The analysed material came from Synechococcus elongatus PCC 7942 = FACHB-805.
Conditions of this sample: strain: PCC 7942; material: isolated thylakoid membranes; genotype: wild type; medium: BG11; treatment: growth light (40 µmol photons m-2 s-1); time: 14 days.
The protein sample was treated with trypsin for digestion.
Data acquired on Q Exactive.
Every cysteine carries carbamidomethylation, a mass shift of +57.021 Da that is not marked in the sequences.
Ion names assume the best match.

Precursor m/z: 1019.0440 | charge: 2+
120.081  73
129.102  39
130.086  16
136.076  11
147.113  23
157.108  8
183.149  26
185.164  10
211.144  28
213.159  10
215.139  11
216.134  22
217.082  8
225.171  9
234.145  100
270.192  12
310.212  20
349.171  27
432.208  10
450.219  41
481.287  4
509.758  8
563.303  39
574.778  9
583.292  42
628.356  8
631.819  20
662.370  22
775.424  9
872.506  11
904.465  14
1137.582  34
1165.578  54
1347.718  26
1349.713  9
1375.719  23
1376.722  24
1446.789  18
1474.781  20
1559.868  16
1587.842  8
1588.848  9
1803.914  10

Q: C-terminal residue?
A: Lysine (K).

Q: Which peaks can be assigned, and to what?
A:
ion	m/z
y1	147.11
y2	234.15
y3	349.17
y4	450.22
y5	563.30
y6	662.37
y8	872.51
b2	270.19
b4	481.29
b5	628.36
b6	775.42
b7	904.47
b8++	509.76
b9	1165.58
b9++	583.29
b10++	631.82
b11	1375.72
b12	1474.78
y1-H2O	129.10
y1-NH3	130.09
y2-H2O	216.13
y4-H2O	432.21
b9-NH3++	574.78
a9	1137.58
a11	1347.72
a12	1446.79
internal-LP-CO	183.15
internal-IV-CO	185.16
internal-LP	211.14
internal-IV	213.16
internal-LT	215.14
internal-TD	217.08
internal-PIV	310.21
imm F	120.08
b11 iso1	1376.72

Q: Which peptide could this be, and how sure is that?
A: {"RLPNFFENFPIVLTDSK": 0.99}

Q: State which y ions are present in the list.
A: y1, y2, y3, y4, y5, y6 and y8.

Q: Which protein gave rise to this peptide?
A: Photosystem II CP47 reaction center protein (psbB, P31094), residues 358 to 374.